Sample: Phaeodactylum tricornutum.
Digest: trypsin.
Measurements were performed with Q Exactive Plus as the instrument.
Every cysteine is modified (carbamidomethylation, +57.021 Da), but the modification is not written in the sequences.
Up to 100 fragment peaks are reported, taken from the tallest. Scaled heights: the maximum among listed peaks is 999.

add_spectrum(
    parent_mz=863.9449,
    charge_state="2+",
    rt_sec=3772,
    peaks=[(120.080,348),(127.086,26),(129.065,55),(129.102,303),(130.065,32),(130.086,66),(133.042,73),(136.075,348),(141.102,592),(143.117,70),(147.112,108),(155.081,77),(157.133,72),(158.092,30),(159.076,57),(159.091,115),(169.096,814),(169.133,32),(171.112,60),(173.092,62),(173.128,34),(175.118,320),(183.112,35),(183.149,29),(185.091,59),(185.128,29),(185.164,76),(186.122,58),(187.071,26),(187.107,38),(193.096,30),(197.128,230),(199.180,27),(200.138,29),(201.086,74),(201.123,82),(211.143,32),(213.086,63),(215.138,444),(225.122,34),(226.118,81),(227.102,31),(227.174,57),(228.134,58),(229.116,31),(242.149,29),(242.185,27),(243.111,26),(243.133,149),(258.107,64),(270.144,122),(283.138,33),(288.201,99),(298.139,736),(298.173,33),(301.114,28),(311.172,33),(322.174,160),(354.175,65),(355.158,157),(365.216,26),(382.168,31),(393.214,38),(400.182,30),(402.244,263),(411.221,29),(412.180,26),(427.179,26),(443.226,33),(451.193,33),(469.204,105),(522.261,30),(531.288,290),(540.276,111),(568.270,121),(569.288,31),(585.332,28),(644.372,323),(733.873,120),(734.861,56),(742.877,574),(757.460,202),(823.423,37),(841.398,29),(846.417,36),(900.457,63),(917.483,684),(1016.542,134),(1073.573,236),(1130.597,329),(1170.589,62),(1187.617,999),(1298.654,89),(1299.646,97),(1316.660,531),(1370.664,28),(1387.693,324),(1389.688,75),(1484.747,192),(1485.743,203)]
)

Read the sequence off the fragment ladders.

The precursor's neutral mass is 1725.875 Da, given m/z 863.9449 and charge 2+.

y series | from C-terminus | start H2O + H+ (19.018):
y1 175.118: +156.100 = R
y2 288.201: +113.083 = L/I
y3 402.244: +114.043 = N
y4 531.288: +129.044 = E
y5 644.372: +113.084 = L/I
y6 757.460: +113.088 = L/I
y7 917.483: +160.023 = C(+57.02)
y8 1016.542: +99.059 = V
y9 1073.573: +57.031 = G
y10 1130.597: +57.024 = G
y11 1187.617: +57.020 = G
y12 1316.660: +129.043 = E
y13 1387.693: +71.033 = A
y14 1484.747: +97.054 = P
From the final y ion to the whole peptide (MH+): 242.14 = a gap (could be E + L/I, or K + N, in either order)

b ladder as read from the N-terminus, with a proton (1.007) as the base:
b2 243.133: +242.126 = a gap (could be E + L/I, or K + N, in either order)
b4 411.221: +168.088 = a gap (could be A + P, in either order)

Result: <242.126>PAEGGGVCLLENLR, incomplete where a mass is shown. Each L may be isoleucine.

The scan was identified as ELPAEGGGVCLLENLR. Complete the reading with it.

Gap 242.126 -> EL (242.127)
Total: 1725.872 Da calculated, 1725.875 Da from the precursor.

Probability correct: 99%
Interpreted peaks: y11 = 1187.617; PA internal = 169.096; PAE internal = 298.139; y7 = 917.483; PA-CO internal = 141.102; y14^2 = 742.877; y12 = 1316.660; a2 = 215.138; y10 = 1130.597; y13 = 1387.693; y5 = 644.372; y1 = 175.118; y4 = 531.288; y3 = 402.244; y9 = 1073.573; y14 iso1 = 1485.743; y6 = 757.460; y14 = 1484.747; b3-H2O = 322.174; PAEG internal = 355.158; b2 = 243.133; y8 = 1016.542; y14-H2O^2 = 733.873; PAEGGG internal = 469.204; y2 = 288.201; y12-H2O iso1 = 1299.646; y12-H2O = 1298.654; AE internal = 201.086; immonium C(cam) = 133.042; AEG internal = 258.107; y7-NH3 = 900.457; AE-CO internal = 173.092; y11-NH3 = 1170.589; NL internal = 228.134; EG-CO internal = 159.076; LL internal = 227.174; b4-H2O = 393.214; b2-H2O = 225.122; LP internal = 211.143; y1-NH3 = 158.092; b4 = 411.221; LP-CO internal = 183.149; NL-CO internal = 200.138; y13-NH3 = 1370.664; EGGG internal = 301.114; LL-CO internal = 199.180; EG internal = 187.071; PAEGG internal = 412.180